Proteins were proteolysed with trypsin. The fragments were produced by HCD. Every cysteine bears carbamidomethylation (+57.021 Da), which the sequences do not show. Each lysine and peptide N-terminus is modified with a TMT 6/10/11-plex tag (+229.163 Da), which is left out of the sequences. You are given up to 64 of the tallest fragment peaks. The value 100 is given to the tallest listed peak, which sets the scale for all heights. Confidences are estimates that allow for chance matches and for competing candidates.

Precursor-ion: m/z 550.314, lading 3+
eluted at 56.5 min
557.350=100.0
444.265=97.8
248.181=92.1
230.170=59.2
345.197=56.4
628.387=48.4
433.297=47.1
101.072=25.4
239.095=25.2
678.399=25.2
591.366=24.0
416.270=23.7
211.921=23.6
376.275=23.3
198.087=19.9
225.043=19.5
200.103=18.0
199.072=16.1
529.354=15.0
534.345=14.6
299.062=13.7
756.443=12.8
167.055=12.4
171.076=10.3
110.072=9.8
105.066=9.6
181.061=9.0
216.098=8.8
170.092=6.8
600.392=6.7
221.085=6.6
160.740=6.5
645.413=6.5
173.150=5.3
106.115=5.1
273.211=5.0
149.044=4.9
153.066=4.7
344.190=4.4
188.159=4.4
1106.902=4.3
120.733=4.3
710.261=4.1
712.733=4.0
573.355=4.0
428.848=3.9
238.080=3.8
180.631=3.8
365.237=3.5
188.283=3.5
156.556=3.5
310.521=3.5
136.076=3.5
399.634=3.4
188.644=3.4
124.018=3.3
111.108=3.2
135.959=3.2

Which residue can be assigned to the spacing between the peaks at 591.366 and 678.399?
The peaks are 87.033 apart, matching serine (S) with residue mass 87.032.

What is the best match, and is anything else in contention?
DVIAQSQSGTGK
Probability correct: 99%
Not ruled out: -

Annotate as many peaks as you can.
101.072,Q immonium
188.644,y1++
198.087,int. QS-H2O
200.103,int. AQ
216.098,int. QS
230.170,tag ion
345.197,b1
376.275,y1
416.270,a2
433.297,y2
444.265,b2
529.354,a3
534.345,y3
557.350,b3
573.355,y4-H2O
591.366,y4
600.392,a4
628.387,b4
678.399,y5
756.443,b5

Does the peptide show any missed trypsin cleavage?
No.

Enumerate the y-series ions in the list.
y1, y2, y3, y4 and y5.

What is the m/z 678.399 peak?
Assignment for m/z 678.399: y5, i.e. the last 5 residues (SGTGK), charge 1+.